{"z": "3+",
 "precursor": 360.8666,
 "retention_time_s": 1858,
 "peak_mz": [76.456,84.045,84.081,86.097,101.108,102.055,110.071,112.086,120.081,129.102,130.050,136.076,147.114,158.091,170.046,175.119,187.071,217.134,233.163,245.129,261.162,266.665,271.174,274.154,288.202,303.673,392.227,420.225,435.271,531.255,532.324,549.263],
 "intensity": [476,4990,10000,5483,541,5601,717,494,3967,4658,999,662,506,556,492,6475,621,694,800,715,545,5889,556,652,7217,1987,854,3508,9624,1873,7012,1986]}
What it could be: {"KYAGEPFLR": 0.99}
Modifications: none; Formula: C51H77N13O13; Monoisotopic mass: 1079.5764 Da; Mass error: +1.5 ppm; Share of listed intensity explained: 89%; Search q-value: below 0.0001; Order not fixed by the main ion series: K1-G4
Interpreted peaks: 175.119 y1 | 288.202 y2 | 435.271 y3 | 532.324 y4 | 266.665 y4 2+ | 420.225 b4 | 549.263 b5 | 158.091 y1-NH3 | 271.174 y2-NH3 | 274.154 b2-H2O | 531.255 b5-H2O | 101.108 a1 | 392.227 a4 | 187.071 internal GE | 217.134 internal PF-CO | 233.163 internal FL-CO | 245.129 internal PF | 261.162 internal FL | 84.045 Imm-E-H2O | 84.081 Imm-K-NH3 | 86.097 Imm-L/I | 102.055 Imm-E | 112.086 Imm-R-NH3 | 120.081 Imm-F | 136.076 Imm-Y

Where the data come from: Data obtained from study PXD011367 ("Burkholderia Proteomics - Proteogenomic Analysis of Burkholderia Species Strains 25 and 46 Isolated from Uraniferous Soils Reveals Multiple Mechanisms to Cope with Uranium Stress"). Source species: Burkholderia sp. H5.7(2011). Conditions of this sample: strain: SRS-46; genome: SAMN08567954; material: cells; treatment: untreated (no uranium); dose: 0 µM uranium; time: 1 day; medium: 4 M medium with 0.04% yeast extract. Digest: trypsin. The instrument was Q Exactive.